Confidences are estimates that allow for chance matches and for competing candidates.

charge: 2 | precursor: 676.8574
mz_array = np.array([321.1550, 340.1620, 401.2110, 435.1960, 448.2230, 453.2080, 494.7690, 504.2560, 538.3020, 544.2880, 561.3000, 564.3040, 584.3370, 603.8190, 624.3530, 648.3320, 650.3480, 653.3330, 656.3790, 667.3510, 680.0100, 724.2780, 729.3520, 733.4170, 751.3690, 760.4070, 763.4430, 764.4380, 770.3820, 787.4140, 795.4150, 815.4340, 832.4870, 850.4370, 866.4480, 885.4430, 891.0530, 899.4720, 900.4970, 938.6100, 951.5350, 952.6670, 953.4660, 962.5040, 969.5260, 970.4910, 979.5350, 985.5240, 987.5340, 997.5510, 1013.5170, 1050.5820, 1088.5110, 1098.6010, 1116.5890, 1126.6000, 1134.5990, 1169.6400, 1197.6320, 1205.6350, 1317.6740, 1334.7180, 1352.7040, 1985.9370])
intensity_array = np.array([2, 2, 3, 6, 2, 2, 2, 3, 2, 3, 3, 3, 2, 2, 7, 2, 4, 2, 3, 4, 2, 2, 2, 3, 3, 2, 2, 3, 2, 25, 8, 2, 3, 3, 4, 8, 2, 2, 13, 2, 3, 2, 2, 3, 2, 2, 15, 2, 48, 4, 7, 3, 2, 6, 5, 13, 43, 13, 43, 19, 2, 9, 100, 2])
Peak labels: [(624.3530, "y5"), (787.4140, "y6 +Y"), (900.4970, "y7 +L"), (987.5340, "y8 +S"), (1134.5990, "y9 +F"), (1205.6350, "y10 +A"), (453.2080, "b4"), (729.3520, "b6 +LY"), (885.4430, "b7 +R"), (1013.5170, "b8 +Q"), (1126.6000, "b9 +L"), (1197.6320, "b10 +A"), (770.3820, "y6-NH3"), (969.5260, "y8-H2O"), (970.4910, "y8-NH3"), (1116.5890, "y9-H2O"), (435.1960, "b4-H2O"), (985.5240, "a8"), (1098.6010, "a9"), (1169.6400, "a10"), (1352.7040, "parent"), (448.2230, "int. YRQ")]
Shortlist:
1. FAFSLYRQLAH (99%)
Modified residues: none
Molecular formula: C65H93N17O15
Precursor mass error: -2.6 ppm
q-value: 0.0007
Protein: Alpha-1-antitrypsin (SERPINA1, P01009)
Species: Homo sapiens
Order not shown by the fragments: none

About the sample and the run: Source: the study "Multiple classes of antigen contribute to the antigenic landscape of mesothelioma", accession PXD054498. Species: Homo sapiens. Conditions of this sample: material: pleural effusion cells; clinical group: epithelioid malignant pleural mesothelioma; extract: HLA class I peptides (W6/32 immunoprecipitation). Proteolytic digestion was not part of the sample preparation. Instrument used: Bruker Daltonics timsTOF series.